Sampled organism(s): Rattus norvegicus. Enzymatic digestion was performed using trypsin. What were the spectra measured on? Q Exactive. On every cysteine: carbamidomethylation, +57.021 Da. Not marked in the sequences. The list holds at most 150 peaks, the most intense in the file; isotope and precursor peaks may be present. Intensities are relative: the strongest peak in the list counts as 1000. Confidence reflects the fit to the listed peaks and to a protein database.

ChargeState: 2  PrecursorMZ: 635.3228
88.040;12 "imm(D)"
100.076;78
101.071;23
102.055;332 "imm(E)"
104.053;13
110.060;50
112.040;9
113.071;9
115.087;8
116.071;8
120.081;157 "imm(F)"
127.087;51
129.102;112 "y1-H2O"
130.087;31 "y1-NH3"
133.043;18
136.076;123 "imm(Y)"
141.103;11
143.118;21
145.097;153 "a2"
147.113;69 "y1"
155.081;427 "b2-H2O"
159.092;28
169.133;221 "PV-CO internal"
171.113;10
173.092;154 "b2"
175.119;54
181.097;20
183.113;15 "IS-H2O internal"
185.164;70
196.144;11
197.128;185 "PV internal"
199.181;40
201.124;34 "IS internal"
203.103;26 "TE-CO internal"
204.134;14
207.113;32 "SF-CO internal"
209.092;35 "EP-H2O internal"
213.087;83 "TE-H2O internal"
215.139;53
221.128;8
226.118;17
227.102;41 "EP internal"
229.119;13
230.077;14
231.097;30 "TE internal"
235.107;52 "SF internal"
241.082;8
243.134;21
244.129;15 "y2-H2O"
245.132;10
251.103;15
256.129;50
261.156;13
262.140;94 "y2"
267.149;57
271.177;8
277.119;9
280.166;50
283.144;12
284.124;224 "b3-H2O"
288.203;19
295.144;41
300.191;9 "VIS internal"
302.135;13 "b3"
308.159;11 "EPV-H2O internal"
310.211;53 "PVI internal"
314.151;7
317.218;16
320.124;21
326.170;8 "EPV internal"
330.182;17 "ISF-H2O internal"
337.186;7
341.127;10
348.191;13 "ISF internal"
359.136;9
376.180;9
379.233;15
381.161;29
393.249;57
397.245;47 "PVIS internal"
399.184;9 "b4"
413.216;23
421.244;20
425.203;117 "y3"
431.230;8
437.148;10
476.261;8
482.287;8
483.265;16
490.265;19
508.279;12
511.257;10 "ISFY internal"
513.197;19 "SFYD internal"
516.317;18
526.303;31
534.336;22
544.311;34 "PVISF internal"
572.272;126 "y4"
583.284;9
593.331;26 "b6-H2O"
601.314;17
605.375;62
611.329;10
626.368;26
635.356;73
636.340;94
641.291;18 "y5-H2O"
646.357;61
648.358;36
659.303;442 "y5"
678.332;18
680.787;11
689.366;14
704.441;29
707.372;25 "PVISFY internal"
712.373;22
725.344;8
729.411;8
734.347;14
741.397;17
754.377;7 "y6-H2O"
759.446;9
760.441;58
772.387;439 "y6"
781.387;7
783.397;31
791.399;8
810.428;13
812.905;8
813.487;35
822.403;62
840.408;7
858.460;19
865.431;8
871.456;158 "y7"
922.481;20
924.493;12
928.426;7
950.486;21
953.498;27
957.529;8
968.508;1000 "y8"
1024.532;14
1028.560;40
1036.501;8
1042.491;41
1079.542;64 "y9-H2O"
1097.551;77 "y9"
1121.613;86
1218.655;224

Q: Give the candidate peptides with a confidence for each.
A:
1. ATEPVISFYDK, 99%

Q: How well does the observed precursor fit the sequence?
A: The computed m/z is 635.3217; the error is therefore +1.7 ppm.

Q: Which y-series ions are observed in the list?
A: y1, y2, y3, y4, y5, y6, y7, y8 and y9.

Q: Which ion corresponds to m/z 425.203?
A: m/z 425.203, ion y3, the last 3 residues (YDK), charge 1+.